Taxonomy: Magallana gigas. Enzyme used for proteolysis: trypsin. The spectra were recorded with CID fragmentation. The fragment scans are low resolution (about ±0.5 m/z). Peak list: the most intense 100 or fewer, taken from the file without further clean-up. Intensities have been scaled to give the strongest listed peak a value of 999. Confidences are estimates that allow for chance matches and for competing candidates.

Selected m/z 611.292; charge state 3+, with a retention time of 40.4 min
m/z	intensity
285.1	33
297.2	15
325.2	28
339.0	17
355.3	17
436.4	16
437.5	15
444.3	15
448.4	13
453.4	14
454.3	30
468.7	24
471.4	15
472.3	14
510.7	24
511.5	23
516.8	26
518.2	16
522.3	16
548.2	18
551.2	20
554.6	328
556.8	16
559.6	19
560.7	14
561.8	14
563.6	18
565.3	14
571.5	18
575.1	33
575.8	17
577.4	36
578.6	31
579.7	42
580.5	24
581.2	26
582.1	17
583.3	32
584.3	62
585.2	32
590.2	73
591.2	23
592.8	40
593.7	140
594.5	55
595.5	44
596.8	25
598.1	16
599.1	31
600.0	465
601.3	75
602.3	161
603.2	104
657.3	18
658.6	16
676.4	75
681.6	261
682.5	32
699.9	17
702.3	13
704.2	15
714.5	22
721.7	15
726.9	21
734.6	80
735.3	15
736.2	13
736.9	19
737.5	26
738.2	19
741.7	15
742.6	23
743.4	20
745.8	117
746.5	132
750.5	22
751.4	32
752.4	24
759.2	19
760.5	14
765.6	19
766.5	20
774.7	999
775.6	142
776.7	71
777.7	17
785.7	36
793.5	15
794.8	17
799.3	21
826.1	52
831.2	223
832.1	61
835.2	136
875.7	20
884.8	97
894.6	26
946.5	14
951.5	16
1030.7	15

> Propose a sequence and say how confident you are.
GNLGEM(+15.99)PSSGGDVFIHAK, almost certain, 98%

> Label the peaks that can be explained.
* 285.1 = b3
* 554.6 = y16^3+
* 681.6 = y13^2+
* 714.5 = y6
* 745.8 = y14^2+
* 774.7 = y15^2+
* 831.2 = y16^2+
* 835.2 = b17-NH3^2+

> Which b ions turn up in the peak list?
b3.

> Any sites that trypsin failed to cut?
No.

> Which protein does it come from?
Deferrochelatase/peroxidase YfeX (A0A8W8IQC9), residues 155 to 172; the same sequence is also encoded elsewhere (other genes: 7).